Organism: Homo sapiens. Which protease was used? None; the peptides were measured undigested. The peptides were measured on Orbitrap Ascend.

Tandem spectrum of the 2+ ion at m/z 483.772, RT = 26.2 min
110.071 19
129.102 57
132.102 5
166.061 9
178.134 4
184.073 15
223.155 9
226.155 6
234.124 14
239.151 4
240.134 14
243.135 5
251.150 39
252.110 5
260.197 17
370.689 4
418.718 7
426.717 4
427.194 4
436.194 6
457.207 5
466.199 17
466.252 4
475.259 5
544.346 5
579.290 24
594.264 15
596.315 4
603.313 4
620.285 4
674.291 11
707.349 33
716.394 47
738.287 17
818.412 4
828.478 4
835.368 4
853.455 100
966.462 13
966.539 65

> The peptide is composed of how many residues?
Number of residues: 9.

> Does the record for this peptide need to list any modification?
No modifications to list.

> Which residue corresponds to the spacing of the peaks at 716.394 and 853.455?
Taking the difference yields 137.061, in agreement with histidine (H), residue mass 137.059.

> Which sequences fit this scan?
IHGDGVQKI
Conf.: very strong, 98%

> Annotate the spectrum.
y8: 853.455
precursor: 966.539
y7: 716.394
b2: 251.150
b7: 707.349
b6: 579.290
imm. H: 110.071
y2: 260.197
a2: 223.155
y8-NH3²⁺: 418.718
y5: 544.346
precursor-NH3²⁺: 475.259
y1: 132.102
b8-NH3: 818.412

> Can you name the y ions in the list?
y1, y2, y5, y7 and y8.

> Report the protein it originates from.
Intermembrane lipid transfer protein VPS13B (VPS13B, Q7Z7G8), residues 2110 to 2118.

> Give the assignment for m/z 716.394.
That's y7 at m/z 716.394, in other words the last 7 residues (GDGVQKI), charge 1+.